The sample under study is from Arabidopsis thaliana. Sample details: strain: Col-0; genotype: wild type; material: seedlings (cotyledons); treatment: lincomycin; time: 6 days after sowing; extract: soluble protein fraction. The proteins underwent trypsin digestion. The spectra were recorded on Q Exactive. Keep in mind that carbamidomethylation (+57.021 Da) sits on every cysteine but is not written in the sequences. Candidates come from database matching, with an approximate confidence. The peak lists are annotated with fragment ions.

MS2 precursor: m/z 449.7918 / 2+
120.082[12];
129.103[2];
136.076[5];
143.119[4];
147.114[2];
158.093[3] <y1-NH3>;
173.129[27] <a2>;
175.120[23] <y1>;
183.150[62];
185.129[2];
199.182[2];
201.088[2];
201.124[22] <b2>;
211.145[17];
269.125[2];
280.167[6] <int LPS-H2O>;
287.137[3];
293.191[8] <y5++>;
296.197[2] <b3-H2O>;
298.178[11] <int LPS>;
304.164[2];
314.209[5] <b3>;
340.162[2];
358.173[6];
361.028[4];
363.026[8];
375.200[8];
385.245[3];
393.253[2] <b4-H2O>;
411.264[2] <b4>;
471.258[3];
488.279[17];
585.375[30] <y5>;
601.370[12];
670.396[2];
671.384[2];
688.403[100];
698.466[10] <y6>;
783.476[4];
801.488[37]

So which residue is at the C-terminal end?
Arginine, symbol R.

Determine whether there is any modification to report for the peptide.
No modification to report.

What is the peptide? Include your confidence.
1) SILPSIIR: 90%

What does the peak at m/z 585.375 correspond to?
Ion: y5. m/z: 585.375. Corresponds to the last 5 residues (PSIIR), charge 1+.

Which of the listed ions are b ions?
b2, b3 and b4.

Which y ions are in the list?
y1, y5 and y6.

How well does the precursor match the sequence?
Calculation gives m/z 449.7897, hence an error of +4.8 ppm.